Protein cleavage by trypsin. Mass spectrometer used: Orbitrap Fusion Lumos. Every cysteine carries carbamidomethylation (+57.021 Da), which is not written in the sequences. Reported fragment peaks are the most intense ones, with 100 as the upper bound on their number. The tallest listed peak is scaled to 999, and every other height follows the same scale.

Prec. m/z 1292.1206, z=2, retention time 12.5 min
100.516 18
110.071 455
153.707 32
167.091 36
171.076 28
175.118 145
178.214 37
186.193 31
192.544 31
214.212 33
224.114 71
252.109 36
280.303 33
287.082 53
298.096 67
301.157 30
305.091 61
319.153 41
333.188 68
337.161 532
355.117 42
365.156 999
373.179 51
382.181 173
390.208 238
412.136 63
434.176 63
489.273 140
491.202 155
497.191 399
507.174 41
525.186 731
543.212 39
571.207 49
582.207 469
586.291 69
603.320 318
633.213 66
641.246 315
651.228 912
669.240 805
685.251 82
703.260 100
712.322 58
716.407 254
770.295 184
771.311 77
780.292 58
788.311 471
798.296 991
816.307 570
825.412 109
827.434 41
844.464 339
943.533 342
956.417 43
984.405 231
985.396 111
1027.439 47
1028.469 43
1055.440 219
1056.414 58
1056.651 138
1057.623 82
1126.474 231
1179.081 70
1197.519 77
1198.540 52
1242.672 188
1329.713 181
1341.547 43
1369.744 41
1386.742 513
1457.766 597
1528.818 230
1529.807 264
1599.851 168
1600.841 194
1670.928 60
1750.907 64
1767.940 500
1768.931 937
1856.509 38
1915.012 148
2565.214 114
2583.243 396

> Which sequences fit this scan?
(ac)-AGGHCGSFPAAAAGSGEIVQLNVGGTR 99%

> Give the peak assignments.
y1	175.12
y3	333.19
y4	390.21
y5	489.27
y6	603.32
y7	716.41
y8	844.46
y9	943.53
y12	1242.67
y13	1329.71
y14	1386.74
y15	1457.77
y16	1528.82
y17	1599.85
y19	1767.94
y20	1915.01
b2	171.08
b4	365.16
b5	525.19
b6	582.21
b7	669.24
b8	816.31
b10	984.41
b11	1055.44
b12	1126.47
b13	1197.52
b15	1341.55
y4-NH3	373.18
y6-NH3	586.29
y8-NH3	827.43
y19-NH3	1750.91
b5-H2O	507.17
b7-H2O	651.23
b8-H2O	798.30
a4	337.16
a5	497.19
a7	641.25
a8	788.31
a11	1027.44
parent	2583.24
int. GGH	252.11
int. CGS-H2O	287.08
int. HC	298.10
int. CGS	305.09
int. GHC	355.12
int. GGHC	412.14
imm. H	110.07
y17 13C	1600.84
y19 13C	1768.93

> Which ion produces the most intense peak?
m/z 365.156 = b4; the first 4 residues (AGGH), charge 1+.

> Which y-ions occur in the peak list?
y1, y3, y4, y5, y6, y7, y8, y9, y12, y13, y14, y15, y16, y17, y19 and y20.

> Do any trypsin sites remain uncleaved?
There are none.